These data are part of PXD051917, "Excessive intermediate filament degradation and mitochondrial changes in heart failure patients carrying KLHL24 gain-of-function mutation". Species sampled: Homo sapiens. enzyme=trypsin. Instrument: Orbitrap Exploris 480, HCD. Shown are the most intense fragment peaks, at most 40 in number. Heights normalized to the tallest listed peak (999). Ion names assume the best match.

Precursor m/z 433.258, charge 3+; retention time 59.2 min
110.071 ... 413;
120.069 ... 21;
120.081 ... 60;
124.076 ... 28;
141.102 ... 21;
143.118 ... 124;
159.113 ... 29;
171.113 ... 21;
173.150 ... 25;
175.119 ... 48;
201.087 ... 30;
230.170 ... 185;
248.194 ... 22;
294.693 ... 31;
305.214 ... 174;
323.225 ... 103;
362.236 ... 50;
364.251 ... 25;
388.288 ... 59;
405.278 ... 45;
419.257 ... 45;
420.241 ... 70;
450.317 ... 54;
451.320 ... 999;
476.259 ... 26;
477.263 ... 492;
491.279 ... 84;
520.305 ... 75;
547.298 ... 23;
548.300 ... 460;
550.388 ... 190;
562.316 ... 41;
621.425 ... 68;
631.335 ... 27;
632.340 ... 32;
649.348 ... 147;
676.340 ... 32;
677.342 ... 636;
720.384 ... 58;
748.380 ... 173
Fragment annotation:
143.118,internal AV-CO
171.113,internal AV
201.087,internal AE
305.214,tag ion
362.236,b1
451.320,y1
477.263,b2
520.305,a3
548.300,b3
550.388,y2
621.425,y3
649.348,a4
677.342,b4
720.384,a5
748.380,b5
Assignment: (+304.21)-GDAEAVK(+304.21)
Assignment confidence: 90%
Other contenders: (+304.21)-DAADAVK(+304.21) - 5%
Calculated monoisotopic mass: 1296.7535 Da; Bond coverage: 6 of 6; Species: Homo sapiens; Order not fixed by the main ion series: none